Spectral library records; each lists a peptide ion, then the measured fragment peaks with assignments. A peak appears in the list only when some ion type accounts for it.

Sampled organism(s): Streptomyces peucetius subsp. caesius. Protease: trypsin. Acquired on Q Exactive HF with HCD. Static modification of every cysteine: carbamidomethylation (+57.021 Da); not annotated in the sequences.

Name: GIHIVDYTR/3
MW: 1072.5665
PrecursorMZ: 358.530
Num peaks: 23
86.10 999 immonium L/I
88.04 26 immonium D
110.07 270 immonium H
112.09 30 immonium R-NH3
136.08 213 immonium Y
143.12 104 a2
158.09 91 y1-NH3
175.12 423 y1
185.17 51 internal IV-CO
187.11 34 internal VD-CO
213.16 21 internal IV
215.10 46 internal VD
223.16 76 internal IH-CO
251.15 62 internal IH
259.14 30 y2-NH3
276.17 194 y2
290.16 44 b3-H2O
308.17 170 b3
421.26 45 b4
439.23 159 y3
554.26 109 y4
636.31 20 y5-NH3
653.33 28 y5
ID confidence: 99%

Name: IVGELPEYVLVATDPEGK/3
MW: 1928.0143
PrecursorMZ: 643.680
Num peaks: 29
136.08 390 immonium Y
147.11 53 y1
185.17 482 a2
187.07 56 internal GE
199.11 111 internal PE-CO
204.13 351 y2
213.16 218 b2
227.10 330 internal PE
284.13 114 internal PEG
300.16 110 internal GEL
315.17 68 y3-H2O
376.22 56 internal YVL
390.16 283 internal PEY
399.23 152 b4
412.22 81 y4-H2O
430.23 999 y4
484.31 64 a5
489.24 155 internal PEYV
512.31 94 b5
545.26 102 y5
602.32 171 internal PEYVL
646.31 170 y6
717.34 477 y7
738.41 121 b7
798.39 60 y8-H2O
816.41 315 y8
901.47 173 b8
929.50 135 y9
1000.54 94 b9
ID confidence: 99%

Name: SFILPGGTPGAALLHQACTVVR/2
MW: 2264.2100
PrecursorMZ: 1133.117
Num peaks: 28
175.12 85 y1
183.15 57 internal LP-CO
207.11 436 a2
211.14 69 internal LP
212.10 57 internal PGG
235.11 999 b2
297.16 51 internal PGAA
313.15 163 internal PGGT
348.19 742 b3
410.24 50 internal PGAAL
705.37 118 y6
738.40 39 y14-NH3^2+
746.91 179 y14^2+
833.44 169 y7
854.44 41 y17^2+
893.98 63 y18-H2O^2+
894.48 102 y18-NH3^2+
902.98 489 y18^2+
959.51 66 y19^2+
970.49 298 y8
1083.56 160 y9
1196.65 124 y10
1267.68 133 y11
1395.72 44 y13
1492.81 643 y14
1707.88 101 y17
1787.90 81 y18-NH3
1804.96 755 y18
ID confidence: 99%

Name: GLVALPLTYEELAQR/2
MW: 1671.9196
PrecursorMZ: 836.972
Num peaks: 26
136.08 69 immonium Y
143.12 93 a2
157.13 50 internal AL-CO
171.11 177 b2
175.12 150 y1
183.15 142 internal LP-CO
185.13 46 internal AL
197.13 87 internal LT-H2O
200.10 37 internal AQ
211.14 93 internal LP
215.14 38 internal LT
270.18 451 b3
284.20 49 internal LVA
313.22 112 a4
323.21 63 b4-H2O
341.22 350 b4
426.31 100 a5
454.30 41 b5
487.30 51 y4
601.31 37 y10-H2O^2+
610.33 29 y10^2+
908.45 87 y7
1009.50 160 y8
1202.60 47 y10-NH3
1219.63 999 y10
1332.71 102 y11
ID confidence: 99%